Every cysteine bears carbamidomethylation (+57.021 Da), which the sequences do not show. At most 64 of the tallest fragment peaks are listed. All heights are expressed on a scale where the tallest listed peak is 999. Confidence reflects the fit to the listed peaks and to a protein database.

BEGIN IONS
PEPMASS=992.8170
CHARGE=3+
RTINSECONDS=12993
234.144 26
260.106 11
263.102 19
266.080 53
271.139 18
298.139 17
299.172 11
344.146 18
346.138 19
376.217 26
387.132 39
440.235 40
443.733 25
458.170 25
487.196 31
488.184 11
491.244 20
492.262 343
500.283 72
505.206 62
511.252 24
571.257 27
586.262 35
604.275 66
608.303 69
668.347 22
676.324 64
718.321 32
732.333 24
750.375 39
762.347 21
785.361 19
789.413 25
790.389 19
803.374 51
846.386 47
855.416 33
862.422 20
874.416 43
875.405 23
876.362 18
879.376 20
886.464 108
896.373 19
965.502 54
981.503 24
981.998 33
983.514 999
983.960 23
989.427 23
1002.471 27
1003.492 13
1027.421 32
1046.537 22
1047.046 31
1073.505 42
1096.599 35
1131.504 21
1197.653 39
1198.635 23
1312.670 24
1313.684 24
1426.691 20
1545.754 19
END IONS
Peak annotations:
ion	m/z
y2	234.144
y4	376.217
y5	491.244
y7	676.324
y8	789.413
y9	886.464
y9(2+)	443.733
y10	983.514
y10(2+)	492.262
y11	1096.599
y12	1197.653
y13	1312.670
b5	505.206
b6	604.275
b7	732.333
b8	803.374
b9	874.416
b10	1002.471
b11	1073.505
y10-18	965.502
b5-18	487.196
b5-17	488.184
b6-18	586.262
b8-18	785.361
internal MQ	260.106
internal DF	263.102
internal QAA	271.139
internal QAV	299.172
internal LDD	344.146
internal PLGQD	511.252
internal PPLGQD	608.303
y13 iso1	1313.684
Matches:
1) SSMQAVQAAQATLDDFDTLPPLGQDAASK: 0.99
Mods: none
Error: +3.7 ppm
Cleavages seen: 17 of 28
Source protein: Talin-1 (TLN1, Q9Y490)
Protein positions: 501-529
Taxon: Homo sapiens
Order not fixed by the main ion series: S1-A5, T12-F16, G23-Q24, S28-K29

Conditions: The material is from Homo sapiens. Dissociation method: HCD.